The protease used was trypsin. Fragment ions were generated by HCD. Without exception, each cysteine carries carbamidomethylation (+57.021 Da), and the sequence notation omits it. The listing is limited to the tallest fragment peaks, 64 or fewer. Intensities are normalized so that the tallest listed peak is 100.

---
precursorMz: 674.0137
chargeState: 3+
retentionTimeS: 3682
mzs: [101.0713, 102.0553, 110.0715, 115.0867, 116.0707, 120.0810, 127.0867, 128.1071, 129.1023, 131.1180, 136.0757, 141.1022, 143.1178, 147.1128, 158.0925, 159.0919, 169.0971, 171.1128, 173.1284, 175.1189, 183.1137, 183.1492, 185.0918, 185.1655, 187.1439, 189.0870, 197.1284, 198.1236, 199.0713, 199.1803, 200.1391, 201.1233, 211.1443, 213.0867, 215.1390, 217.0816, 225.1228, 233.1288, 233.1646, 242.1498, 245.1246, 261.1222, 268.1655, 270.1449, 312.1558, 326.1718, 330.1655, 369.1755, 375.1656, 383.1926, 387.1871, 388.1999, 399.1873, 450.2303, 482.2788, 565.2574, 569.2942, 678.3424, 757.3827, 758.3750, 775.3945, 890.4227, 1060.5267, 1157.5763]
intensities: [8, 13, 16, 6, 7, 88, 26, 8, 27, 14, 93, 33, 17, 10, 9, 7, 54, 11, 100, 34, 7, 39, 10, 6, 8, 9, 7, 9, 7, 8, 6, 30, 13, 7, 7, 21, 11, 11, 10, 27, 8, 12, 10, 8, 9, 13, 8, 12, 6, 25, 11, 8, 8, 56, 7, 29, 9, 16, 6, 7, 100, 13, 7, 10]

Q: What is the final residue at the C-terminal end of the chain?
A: Arginine [R].

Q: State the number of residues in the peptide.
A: 19 residues long.

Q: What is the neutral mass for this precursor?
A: 2019.019 Da, i.e. (m/z − 1.00728) × 3.

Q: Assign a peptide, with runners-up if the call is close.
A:
1. SISELGIYPAVDPLDSTSR | 0.99

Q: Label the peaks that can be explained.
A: immonium E at 102.06; immonium Y at 136.08; internal-PA-CO at 141.10; internal-LG-CO at 143.12; y1-NH3 at 158.09; internal-PA at 169.10; internal-LG at 171.11; a2 at 173.13; y1 at 175.12; b2-H2O at 183.11; internal-PL-CO at 183.15; internal-DP-CO at 185.09; internal-ST at 189.09; internal-SE-H2O at 199.07; b2 at 201.12; internal-PL at 211.14; internal-DP at 213.09; internal-SE at 217.08; internal-YP-CO at 233.13; y2-NH3 at 245.12; internal-YP at 261.12; internal-PAV at 268.17; b3-H2O at 270.14; internal-VDP at 312.16; internal-DPL at 326.17; internal-ISE at 330.17; internal-PAVD at 383.19; internal-SELG at 387.19; y7++ at 388.20; b4-H2O at 399.19; y4 at 450.23; y5 at 565.26; b6-H2O at 569.29; y6 at 678.34; y7-H2O at 757.38; y7-NH3 at 758.38; y7 at 775.39; y8 at 890.42; y10 at 1060.53; y11 at 1157.58

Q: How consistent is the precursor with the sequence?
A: theoretical_mz=674.0126; error=+1.6 ppm.

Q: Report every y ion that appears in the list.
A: y1, y4, y5, y6, y7, y8, y10 and y11.

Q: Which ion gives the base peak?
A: m/z 173.1284: a2, the first 2 residues (SI), charge 1+, minus CO.